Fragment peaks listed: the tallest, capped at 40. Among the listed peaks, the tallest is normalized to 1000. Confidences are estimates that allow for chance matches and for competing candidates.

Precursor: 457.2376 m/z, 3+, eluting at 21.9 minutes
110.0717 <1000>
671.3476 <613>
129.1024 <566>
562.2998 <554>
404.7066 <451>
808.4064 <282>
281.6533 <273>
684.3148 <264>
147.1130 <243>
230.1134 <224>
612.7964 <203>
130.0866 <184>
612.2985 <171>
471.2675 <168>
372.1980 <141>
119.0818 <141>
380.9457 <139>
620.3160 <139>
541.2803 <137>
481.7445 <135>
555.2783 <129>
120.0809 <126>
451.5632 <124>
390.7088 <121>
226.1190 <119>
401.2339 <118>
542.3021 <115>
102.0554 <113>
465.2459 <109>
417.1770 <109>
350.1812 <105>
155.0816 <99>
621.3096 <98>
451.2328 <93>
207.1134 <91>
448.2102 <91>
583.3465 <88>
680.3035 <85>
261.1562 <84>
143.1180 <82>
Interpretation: RTNVAEHPGFNK
How sure: 0.99
Molecular formula: C59H92N20O18; Calculated mass: 1368.6898 Da; Precursor error: +0.8 ppm; Bond coverage: 9 of 11; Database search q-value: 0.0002; Protein match: Eukaryotic translation initiation factor 3 subunit B (WBGene00112199, A0A2A6B5R1); Protein's organism: Pristionchus pacificus; Precursor neutral mass: 1368.691 Da; Residues the ladder does not order: R1-N3
Peaks accounted for: 102.06 = Imm-E; 110.07 = Imm-H; 120.08 = Imm-F; 129.10 = y1-H2O; 130.09 = y1-NH3; 147.11 = y1; 155.08 = internal PG; 261.16 = y2; 281.65 = y5²⁺; 350.18 = y6²⁺; 372.20 = b3; 404.71 = b7²⁺; 451.23 = parent-H2O³⁺; 451.56 = parent-NH3³⁺; 465.25 = y4; 471.27 = b4; 481.74 = b9²⁺; 542.30 = b5; 555.28 = b10²⁺; 562.30 = y5; 612.30 = b11²⁺; 612.80 = b11²⁺ M+1; 671.35 = b6; 808.41 = b7

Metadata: Species in the dataset: Caenorhabditis briggsae and Pristionchus pacificus. The sample: material: whole animals (gravid adults); genotype: wild type; treatment: IgG control (rabbit IgG); time: adult; extract: immunoprecipitation. Proteins were subjected to digestion with trypsin. Peptides were fragmented with HCD and the spectra were recorded on Q Exactive Plus.